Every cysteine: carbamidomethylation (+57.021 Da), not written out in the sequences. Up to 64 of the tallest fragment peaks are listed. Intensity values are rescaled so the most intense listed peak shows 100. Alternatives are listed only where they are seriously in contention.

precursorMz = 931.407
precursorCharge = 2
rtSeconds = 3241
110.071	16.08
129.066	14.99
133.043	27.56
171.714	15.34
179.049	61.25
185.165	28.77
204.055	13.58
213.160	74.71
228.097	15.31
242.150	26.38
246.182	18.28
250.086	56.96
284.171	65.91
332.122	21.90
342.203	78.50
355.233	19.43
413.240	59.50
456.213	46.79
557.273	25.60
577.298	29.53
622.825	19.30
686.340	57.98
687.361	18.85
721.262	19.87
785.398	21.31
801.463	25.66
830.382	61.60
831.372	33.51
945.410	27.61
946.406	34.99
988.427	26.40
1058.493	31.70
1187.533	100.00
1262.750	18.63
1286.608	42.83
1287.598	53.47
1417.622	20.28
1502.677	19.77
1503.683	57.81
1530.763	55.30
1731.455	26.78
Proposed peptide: GAACSEVEIDCLTGDHK - secure
Modified residues: only the fixed ones | Chemical formula: C74H120N22O30S2 | Bonds covered: 9 of 16 | Source protein: Aldehyde oxidase (AOX1, Q06278) | Protein's organism: Homo sapiens | Neutral mass: 1860.799 Da | Order not shown by the fragments: G1-A2, A3-C4, S5-E6, C11-L12, T13-D15, H16-K17
Explained peaks: 110.071 [immonium H], 129.066 [b2+], 133.043 [immonium C(cam)], 284.171 [y2+], 342.203 [int(VEI)], 557.273 [y5+], 830.382 [y7+], 945.410 [y8+], 1058.493 [y9+], 1187.533 [y10+], 1286.608 [y11+], 1502.677 [y13+]

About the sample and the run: Source organism: Homo sapiens. Conditions of this sample: method: Q Exactive, LC-MS/MS. The fragmentation method was HCD.